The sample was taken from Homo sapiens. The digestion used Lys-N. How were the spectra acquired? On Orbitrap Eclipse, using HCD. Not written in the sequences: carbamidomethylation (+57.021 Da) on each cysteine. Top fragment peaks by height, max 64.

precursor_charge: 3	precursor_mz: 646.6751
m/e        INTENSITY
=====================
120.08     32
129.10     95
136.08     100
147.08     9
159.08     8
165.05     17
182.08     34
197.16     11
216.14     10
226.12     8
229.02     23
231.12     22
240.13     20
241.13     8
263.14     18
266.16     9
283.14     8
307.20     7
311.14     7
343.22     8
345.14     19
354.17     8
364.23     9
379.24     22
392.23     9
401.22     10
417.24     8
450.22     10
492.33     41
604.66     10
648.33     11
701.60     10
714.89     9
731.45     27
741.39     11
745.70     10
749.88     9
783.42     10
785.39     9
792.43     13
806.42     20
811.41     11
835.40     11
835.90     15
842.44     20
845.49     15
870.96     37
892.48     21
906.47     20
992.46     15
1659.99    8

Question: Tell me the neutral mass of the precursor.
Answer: It comes to 1937.003 Da, via (m/z − 1.00728) × 3.

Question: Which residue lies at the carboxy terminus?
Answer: Tyrosine [Y].

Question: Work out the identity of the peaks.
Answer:
y1 +Y	182.08
y2 +Y	345.14
y8	992.46
b2 +KH	266.16
b3 +L	379.24
b4 +I	492.33
b7 +PAA	731.45
b8 +N	845.49
b14-18^2	714.89
int(PAA)	240.13
int(PAAN)	354.17
int(HLI)	364.23
immonium F	120.08
immonium Y	136.08

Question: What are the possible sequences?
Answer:
1) KHLIPAANTGESKVFYY: 0.99